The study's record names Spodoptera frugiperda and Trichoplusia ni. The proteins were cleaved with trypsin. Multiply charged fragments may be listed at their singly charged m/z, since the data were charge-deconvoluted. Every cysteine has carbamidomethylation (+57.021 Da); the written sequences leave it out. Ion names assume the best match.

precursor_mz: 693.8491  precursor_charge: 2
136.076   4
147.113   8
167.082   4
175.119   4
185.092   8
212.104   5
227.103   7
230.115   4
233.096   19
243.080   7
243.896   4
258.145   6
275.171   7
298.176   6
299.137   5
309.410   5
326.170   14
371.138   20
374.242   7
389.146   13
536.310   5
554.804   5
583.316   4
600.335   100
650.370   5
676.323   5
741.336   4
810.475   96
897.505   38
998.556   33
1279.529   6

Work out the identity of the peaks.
{"y1": 147.113, "y2": 275.171, "y3": 374.242, "y5": 600.335, "y7": 810.475, "y8": 897.505, "y9": 998.556, "b3": 389.146, "y2-NH3": 258.145, "y5-NH3": 583.316, "y10-H2O++": 554.804, "b2-H2O": 243.080, "b3-H2O": 371.138, "a2": 233.096, "internal-SP-H2O": 167.082, "internal-SP": 185.092, "internal-QT-H2O": 212.104, "internal-PE": 227.103, "internal-QT": 230.115, "internal-SPL": 298.176, "internal-PEV": 326.170, "internal-PLPEV": 536.310}

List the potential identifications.
EMQTSPLPEVQK, probability 0.99

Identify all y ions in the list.
y1, y2, y3, y5, y7, y8 and y9.

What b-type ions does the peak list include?
b3.

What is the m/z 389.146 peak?
m/z 389.146: b3, the first 3 residues (EMQ), charge 1+.